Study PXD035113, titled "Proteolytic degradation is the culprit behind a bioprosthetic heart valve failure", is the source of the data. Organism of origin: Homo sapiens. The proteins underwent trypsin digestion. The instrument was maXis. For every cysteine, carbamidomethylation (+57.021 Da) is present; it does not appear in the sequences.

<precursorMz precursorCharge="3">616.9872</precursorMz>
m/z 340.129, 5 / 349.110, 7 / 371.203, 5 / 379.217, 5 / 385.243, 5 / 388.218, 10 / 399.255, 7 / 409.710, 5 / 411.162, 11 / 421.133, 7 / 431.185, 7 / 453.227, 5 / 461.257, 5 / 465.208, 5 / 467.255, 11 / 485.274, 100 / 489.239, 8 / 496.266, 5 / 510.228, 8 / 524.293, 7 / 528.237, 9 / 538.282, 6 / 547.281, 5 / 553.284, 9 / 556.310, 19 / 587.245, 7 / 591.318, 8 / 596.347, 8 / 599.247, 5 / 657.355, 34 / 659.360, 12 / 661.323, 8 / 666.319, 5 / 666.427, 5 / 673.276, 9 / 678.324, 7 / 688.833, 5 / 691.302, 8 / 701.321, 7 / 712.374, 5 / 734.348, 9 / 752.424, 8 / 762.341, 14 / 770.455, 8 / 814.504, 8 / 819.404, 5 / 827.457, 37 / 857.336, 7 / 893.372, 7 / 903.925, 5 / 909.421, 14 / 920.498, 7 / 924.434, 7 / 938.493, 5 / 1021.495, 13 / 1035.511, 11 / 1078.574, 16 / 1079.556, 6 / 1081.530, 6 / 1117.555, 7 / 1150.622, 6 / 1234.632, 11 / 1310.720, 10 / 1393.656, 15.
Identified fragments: 340.129 [b_3-H2O+]; 385.243 [int LGLT]; 388.218 [y_4+]; 411.162 [b_4-H2O+]; 467.255 [y_5-H2O+]; 485.274 [y_5+]; 510.228 [b_5-H2O+]; 528.237 [b_5+]; 556.310 [y_6+]; 657.355 [y_7+]; 691.302 [b_6+]; 734.348 [a_7+]; 752.424 [y_8-H2O+]; 762.341 [b_7+]; 770.455 [y_8+]; 827.457 [y_9+]; 909.421 [b_8+]
Top candidate: ENNAVYAFLGLTAPPGSK (confidence 99%)
Modifications: none
Monoisotopic mass: 1847.9418 Da
Intensity explained: 47%
Cleavages seen: 10 of 17
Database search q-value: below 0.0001
Source protein: Adapter SH3BGRL (SH3BGRL, O75368)
Location: 87-104
Measured neutral mass: 1847.940 Da